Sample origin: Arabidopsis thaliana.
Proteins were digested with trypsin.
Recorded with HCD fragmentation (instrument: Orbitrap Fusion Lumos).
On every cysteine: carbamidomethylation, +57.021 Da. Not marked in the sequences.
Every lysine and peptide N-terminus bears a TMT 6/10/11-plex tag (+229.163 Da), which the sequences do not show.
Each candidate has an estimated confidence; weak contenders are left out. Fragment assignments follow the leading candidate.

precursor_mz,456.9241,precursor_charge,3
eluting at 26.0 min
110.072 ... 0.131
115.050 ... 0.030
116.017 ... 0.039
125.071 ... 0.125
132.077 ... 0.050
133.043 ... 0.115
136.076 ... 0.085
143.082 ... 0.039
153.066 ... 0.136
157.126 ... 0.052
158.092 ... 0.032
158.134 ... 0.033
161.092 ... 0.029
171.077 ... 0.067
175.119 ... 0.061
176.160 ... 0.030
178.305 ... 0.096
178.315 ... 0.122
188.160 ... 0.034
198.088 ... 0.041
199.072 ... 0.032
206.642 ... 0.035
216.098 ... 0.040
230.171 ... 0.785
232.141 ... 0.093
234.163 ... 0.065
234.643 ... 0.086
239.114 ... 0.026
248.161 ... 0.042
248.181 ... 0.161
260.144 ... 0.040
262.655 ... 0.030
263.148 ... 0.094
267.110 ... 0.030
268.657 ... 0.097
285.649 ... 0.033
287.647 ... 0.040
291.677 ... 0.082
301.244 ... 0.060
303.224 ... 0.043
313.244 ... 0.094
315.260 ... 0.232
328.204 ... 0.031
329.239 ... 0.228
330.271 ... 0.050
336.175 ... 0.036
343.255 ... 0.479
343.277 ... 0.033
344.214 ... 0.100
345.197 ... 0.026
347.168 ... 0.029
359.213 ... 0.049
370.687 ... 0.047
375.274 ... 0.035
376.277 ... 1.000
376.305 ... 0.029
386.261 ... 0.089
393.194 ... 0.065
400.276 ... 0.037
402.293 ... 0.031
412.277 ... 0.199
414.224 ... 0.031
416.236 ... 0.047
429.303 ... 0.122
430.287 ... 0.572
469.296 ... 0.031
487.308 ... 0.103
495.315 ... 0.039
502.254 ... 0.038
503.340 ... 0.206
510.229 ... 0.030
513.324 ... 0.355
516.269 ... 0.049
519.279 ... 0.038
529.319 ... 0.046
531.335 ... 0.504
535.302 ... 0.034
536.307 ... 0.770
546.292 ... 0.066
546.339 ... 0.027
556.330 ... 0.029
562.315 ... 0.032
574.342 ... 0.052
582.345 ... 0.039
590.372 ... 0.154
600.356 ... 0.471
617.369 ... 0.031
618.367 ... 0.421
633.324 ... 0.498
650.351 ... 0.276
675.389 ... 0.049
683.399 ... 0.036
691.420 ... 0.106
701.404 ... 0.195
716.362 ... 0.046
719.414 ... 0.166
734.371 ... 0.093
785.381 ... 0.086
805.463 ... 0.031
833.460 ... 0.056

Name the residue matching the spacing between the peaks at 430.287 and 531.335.
The match is threonine (T): gap 101.048, residue mass 101.048.

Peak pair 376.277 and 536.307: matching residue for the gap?
Spacing 160.030 -> cysteine (C) with carbamidomethylation, residue mass 160.031.

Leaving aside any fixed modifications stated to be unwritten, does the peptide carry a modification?
No, nothing to report.

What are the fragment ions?
376.277 is y1 +K, 536.307 is y2 +C, 268.657 is y2^2, 650.351 is y3 +N, 343.255 is b1 +I, 430.287 is b2 +S, 531.335 is b3 +T, 618.367 is b4 +S, 719.414 is b5 +T, 833.460 is b6 +N, 519.279 is y2-NH3, 260.144 is y2-NH3^2, 633.324 is y3-NH3, 734.371 is y4-NH3, 412.277 is b2-H2O, 513.324 is b3-H2O, 600.356 is b4-H2O, 701.404 is b5-H2O, 315.260 is a1, 402.293 is a2, 503.340 is a3, 590.372 is a4, 691.420 is a5, 805.463 is a6, 198.088 is TN-H2O internal, 216.098 is TN internal, 133.043 is imm. C(cam), 230.171 is cleaved tag

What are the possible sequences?
ISTSTNCK
Match confidence: very strong

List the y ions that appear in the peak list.
y1, y2 and y3.